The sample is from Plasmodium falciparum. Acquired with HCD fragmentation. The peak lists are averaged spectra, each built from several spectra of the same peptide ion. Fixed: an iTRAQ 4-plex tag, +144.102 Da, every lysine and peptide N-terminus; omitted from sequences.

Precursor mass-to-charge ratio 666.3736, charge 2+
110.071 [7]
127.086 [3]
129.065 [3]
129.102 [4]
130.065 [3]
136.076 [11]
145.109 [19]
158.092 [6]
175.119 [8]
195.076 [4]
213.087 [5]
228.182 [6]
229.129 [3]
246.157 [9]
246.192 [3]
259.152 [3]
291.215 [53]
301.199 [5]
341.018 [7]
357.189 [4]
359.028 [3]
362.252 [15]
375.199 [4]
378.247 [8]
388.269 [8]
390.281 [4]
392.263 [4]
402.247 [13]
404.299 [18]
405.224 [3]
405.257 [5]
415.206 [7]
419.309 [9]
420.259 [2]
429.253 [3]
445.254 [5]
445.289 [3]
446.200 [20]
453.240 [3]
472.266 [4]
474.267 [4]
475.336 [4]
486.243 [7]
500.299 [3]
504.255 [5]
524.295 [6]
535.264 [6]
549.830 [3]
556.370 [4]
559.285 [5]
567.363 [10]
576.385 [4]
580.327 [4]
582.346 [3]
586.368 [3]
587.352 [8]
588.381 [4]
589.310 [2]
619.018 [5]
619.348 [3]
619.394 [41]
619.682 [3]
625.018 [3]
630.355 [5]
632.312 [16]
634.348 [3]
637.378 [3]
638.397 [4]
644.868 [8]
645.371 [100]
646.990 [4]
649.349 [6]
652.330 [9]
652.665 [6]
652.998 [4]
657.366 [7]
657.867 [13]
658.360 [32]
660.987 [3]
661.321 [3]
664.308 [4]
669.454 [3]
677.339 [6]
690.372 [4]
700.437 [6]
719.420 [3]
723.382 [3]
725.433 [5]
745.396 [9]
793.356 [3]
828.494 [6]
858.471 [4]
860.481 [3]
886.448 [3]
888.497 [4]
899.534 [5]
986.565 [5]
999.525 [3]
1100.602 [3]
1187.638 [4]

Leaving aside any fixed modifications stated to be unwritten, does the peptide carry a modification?
No, there is none to report.

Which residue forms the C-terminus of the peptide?
R, arginine.

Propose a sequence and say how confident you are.
SNSAQLLVEAR
Reliability: 99%

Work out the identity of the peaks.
{"intact tag": 145.109, "b5": 632.312, "p-NH3 2+": 657.867, "y2": 246.157, "b6": 745.396, "y1": 175.119, "y5": 587.352, "p-H2O 2+": 657.366, "b4-H2O": 486.243, "b3-H2O": 415.206, "y7": 828.494, "y1-NH3": 158.092, "y6": 700.437, "b4": 504.255, "y8": 899.534, "y9": 986.565, "y3-H2O": 357.189, "y4": 474.267, "y3": 375.199, "a3": 405.224, "y10": 1100.602, "y2-NH3": 229.129}